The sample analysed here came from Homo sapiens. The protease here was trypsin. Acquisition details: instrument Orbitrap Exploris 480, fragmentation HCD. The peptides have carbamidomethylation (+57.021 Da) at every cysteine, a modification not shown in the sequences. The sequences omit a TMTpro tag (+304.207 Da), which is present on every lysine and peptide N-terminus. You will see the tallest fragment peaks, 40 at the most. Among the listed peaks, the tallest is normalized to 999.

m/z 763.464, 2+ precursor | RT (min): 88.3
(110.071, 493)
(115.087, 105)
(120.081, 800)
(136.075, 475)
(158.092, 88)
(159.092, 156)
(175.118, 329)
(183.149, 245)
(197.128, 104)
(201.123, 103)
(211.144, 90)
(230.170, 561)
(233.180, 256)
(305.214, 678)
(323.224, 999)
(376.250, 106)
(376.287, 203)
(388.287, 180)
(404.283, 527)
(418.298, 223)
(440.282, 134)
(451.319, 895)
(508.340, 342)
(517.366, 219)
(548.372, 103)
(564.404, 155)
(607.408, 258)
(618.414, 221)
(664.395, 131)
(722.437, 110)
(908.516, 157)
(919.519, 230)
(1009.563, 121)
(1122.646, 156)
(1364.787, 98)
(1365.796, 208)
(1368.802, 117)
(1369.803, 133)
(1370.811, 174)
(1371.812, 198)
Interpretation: VLTWDVGK 0.99
Modified residues: only the fixed ones | Chemical formula: C59[13C]14H118N12[15N]4O18 | Monoisotopic mass: 1524.9161 Da | Intensity explained: 39% | Cleavages seen: 7 of 7 | Species: Homo sapiens
Assigned peaks:
m/z 451.319: y1
m/z 305.214: intact tag
m/z 404.283: b1
m/z 508.340: y2
m/z 607.408: y3
m/z 919.519: b5
m/z 618.414: b3
m/z 517.366: b2
m/z 376.287: a1
m/z 908.516: y5
m/z 159.092: W immonium
m/z 1122.646: y7
m/z 1009.563: y6
m/z 722.437: y4